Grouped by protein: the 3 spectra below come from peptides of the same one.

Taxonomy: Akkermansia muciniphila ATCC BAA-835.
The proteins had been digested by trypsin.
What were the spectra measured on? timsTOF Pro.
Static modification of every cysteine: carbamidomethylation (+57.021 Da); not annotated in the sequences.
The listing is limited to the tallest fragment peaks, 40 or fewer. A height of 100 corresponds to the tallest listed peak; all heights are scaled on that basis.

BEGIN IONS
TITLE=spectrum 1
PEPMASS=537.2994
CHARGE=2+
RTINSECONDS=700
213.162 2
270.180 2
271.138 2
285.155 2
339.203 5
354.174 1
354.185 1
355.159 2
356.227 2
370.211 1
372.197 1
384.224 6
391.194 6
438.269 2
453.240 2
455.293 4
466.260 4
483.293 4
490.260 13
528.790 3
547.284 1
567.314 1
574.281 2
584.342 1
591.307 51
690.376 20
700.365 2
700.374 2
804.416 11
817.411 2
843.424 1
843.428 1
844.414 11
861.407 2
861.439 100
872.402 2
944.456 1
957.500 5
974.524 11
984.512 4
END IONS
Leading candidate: VIGNVTVTDR
Confidence: 99%
Peak identities:
y3 391.194
y4 490.260
y5 591.307
y6 690.376
y7 804.416
y8 861.439
y9 974.524
b2 213.162
b3 270.180
b4 384.224
b5 483.293
b6 584.342
y5-NH3 574.281
y8-H2O 843.428
y8-NH3 844.414
y9-NH3 957.500
b5-NH3 466.260
b6-NH3 567.314
a4 356.227
a5 455.293
prec-NH3(2+) 528.790
internal-GNV 271.138
internal-IGN 285.155

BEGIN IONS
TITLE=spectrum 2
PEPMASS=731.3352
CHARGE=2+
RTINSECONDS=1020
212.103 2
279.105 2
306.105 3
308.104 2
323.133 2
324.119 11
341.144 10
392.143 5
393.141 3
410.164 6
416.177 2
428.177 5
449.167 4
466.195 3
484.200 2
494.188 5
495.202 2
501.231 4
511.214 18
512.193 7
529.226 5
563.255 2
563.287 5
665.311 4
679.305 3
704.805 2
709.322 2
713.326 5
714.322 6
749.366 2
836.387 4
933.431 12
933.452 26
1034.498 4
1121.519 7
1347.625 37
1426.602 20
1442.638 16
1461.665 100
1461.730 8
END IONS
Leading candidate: NPESTPSWMDVAK
Confidence: 99%
Peak identities:
y5 563.287
y6 749.366
y8 933.452
y9 1034.498
y12 1347.625
b2 212.103
b3 341.144
b4 428.177
b5 529.226
y12-H2O(2+) 665.311
b3-H2O 323.133
b3-NH3 324.119
b4-H2O 410.164
b5-H2O 511.214
a5 501.231
prec 1461.665

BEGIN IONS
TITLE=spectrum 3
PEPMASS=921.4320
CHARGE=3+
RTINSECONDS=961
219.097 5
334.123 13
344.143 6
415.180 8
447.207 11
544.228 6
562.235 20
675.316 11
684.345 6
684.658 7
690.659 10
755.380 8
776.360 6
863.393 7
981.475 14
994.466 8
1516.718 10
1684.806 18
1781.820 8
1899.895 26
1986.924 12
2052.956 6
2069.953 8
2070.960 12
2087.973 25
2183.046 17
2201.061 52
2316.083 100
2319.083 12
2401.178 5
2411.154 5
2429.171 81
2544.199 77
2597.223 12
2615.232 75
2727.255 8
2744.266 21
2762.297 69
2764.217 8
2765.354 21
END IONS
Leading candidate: AASVHAFAPEPETHAPASQSTLDIDAE
Confidence: 99%
Peak identities:
y2 219.097
y3 334.123
y4 447.207
y5 562.235
y6 675.316
y7 776.360
y8 863.393
y17 1781.820
b7 684.345
b8 755.380
b10 981.475
b15 1516.718
b17 1684.806
b19 1899.895
b20 1986.924
b21 2087.973
b22 2201.061
b23 2316.083
b24 2429.171
b25 2544.199
b26 2615.232
y5-H2O 544.228
b21-H2O 2069.953
b21-NH3 2070.960
b22-H2O 2183.046
b24-H2O 2411.154
b26-H2O 2597.223
a24 2401.178
prec 2762.297
internal-DID 344.143
internal-DIDA 415.180

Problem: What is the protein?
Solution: Polymer-forming cytoskeletal protein (Amuc_1454, B2UL03).

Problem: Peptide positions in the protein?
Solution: NPESTPSWMDVAK (16-28), VIGNVTVTDR (112-121), AASVHAFAPEPETHAPASQSTLDIDAE (169-195).

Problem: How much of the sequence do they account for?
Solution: Sequence coverage: 50/195 residues, 26%.